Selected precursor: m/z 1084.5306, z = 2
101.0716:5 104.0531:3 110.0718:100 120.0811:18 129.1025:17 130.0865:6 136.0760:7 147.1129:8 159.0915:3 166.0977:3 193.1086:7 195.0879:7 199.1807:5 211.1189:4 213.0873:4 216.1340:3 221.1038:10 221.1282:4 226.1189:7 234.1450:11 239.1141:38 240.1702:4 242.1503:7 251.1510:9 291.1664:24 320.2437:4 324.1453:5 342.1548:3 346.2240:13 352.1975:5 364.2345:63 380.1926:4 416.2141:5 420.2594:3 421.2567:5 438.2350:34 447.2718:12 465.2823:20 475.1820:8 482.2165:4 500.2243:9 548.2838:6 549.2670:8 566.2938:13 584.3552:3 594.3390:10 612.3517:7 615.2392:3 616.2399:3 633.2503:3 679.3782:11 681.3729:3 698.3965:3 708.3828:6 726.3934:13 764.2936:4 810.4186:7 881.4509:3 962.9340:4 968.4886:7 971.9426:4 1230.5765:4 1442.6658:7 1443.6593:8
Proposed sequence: LLHTFNPDFDSAMLQFGSK (prob. 0.99)
PTMs: none; Theoretical neutral mass: 2167.0408 Da; Precursor error: +2.7 ppm; Cleavages seen: 14 of 18; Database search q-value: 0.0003; Precursor neutral mass: 2167.047 Da; Residues whose order the peaks leave open: L1-H3, P7-D8, F9-D10
Peak identities:
101.0716  imm(Q)
104.0531  imm(M)
110.0718  imm(H)
120.0811  imm(F)
129.1025  y1-H2O
130.0865  y1-NH3
147.1129  y1
199.1807  a2
211.1189  HT-CO internal
213.0873  PD internal
216.1340  y2-H2O
221.1038  HT-H2O internal
234.1450  y2
239.1141  HT internal
242.1503  LQ internal
251.1510  LH internal
291.1664  y3
346.2240  b3-H2O
352.1975  LHT internal
364.2345  b3
438.2350  y4
447.2718  b4-H2O
465.2823  b4
475.1820  PDFD internal
500.2243  HTFN internal
548.2838  y5-H2O
549.2670  y5-NH3
566.2938  y5
584.3552  a5
594.3390  b5-H2O
612.3517  b5
633.2503  PDFDSA internal
679.3782  y6
698.3965  a6
708.3828  b6-H2O
726.3934  b6
810.4186  y7
881.4509  y8
962.9340  y17-NH3++
968.4886  y9
1230.5765  y11
1442.6658  y13
1443.6593  y13 M+1

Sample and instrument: The sample analysed here came from Macrostomum lignano. Experimental condition: strain: DV1. The peptides come from proteins digested with trypsin. For these measurements the instrument was Q Exactive and fragmentation was done by HCD.